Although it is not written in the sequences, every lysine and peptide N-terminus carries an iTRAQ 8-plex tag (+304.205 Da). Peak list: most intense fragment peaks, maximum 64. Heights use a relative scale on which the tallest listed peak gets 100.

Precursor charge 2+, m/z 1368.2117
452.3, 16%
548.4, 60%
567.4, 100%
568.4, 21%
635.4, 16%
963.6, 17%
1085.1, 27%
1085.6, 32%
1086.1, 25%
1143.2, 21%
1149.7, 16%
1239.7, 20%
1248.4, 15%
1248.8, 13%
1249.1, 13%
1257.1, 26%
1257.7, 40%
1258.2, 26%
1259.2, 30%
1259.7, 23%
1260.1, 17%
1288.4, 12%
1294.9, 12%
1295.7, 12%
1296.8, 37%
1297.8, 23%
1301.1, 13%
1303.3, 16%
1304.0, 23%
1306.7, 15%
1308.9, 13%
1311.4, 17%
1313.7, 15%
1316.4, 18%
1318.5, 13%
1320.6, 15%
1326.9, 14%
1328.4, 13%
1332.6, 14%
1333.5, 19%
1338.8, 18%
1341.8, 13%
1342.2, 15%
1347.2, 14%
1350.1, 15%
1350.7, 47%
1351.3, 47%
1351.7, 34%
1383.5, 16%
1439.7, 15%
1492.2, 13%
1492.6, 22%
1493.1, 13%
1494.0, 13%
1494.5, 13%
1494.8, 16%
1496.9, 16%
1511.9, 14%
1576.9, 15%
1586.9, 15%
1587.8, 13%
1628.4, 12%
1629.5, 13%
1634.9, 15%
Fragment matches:
m/z 548.4: y2
m/z 635.4: y3
m/z 963.6: y6
m/z 1149.7: y7
m/z 1296.8: y8
m/z 1496.9: y10
m/z 1085.1: y17++
m/z 452.3: b1
m/z 567.4: b2
m/z 1239.7: b9
m/z 1439.7: b11
m/z 1586.9: b12
m/z 568.4: b2 M+1
m/z 1297.8: y8 M+1
m/z 1587.8: b12 M+1
Likeliest peptide: FN(deam)GGGHINHSIFWTNLSPK 95%
Mods: deamidation on N2 | Monoisotopic mass: 2734.4441 Da | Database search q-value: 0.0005 | Protein match: Superoxide dismutase [Mn], mitochondrial (Sod2, P07895) | Order not shown by the fragments: G3-H9, S10-I11, T14-L16, P18-K19

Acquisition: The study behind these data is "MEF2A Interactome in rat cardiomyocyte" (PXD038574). organism=Rattus norvegicus. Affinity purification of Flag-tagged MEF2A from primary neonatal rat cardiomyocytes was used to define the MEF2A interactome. Recorded for this sample: strain: Sprague Dawley; material: primary neonatal cardiomyocytes; treatment: anti-Flag immunoprecipitation; medium: DMEM/F12 with 10% fetal bovine serum; mixed conditions: 3 Flag-MEF2A transfected and 3 non-transfected control IPs. Proteins were subjected to digestion with trypsin. Mass spectrometer: Orbitrap Fusion. Fragmentation method: CID. Fragment masses are of low resolution, good to about 0.5 m/z.